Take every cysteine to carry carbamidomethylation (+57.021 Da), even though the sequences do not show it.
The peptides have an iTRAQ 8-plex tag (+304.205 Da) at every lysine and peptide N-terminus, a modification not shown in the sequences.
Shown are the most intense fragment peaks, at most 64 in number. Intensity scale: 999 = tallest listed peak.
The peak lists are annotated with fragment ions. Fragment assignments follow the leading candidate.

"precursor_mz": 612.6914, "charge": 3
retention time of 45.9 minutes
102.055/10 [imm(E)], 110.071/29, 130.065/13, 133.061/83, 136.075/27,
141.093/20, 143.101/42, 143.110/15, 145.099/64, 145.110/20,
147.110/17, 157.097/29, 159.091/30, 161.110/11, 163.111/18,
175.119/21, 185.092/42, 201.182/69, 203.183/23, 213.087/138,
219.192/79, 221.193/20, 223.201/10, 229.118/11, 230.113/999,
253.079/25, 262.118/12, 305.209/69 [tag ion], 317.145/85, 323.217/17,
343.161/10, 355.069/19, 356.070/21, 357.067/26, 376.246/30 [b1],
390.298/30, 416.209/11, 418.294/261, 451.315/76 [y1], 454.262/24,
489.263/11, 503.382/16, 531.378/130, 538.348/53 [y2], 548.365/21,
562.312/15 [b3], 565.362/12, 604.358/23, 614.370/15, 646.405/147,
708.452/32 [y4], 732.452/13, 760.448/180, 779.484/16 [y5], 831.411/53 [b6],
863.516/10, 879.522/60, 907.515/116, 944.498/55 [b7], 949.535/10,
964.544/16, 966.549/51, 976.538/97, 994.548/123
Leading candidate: AEGPDGILAGLSK (prob. 0.90)
Chemical formula: C67[13C]14H138N20[15N]2O25
Monoisotopic mass: 1835.0614 Da
Precursor error: -4.9 ppm
Bond coverage: 8 of 12
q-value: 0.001
Order not fixed by the main ion series: E2-G3, P4-G6, G10-L11

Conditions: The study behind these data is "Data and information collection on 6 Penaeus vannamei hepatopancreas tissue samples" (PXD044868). organism=Penaeus vannamei. Experimental condition: material: hepatopancreas; treatment: white spot syndrome virus infection; time: 12 h post infection. Enzyme used for proteolysis: trypsin. Mass spectrometer: Q Exactive HF.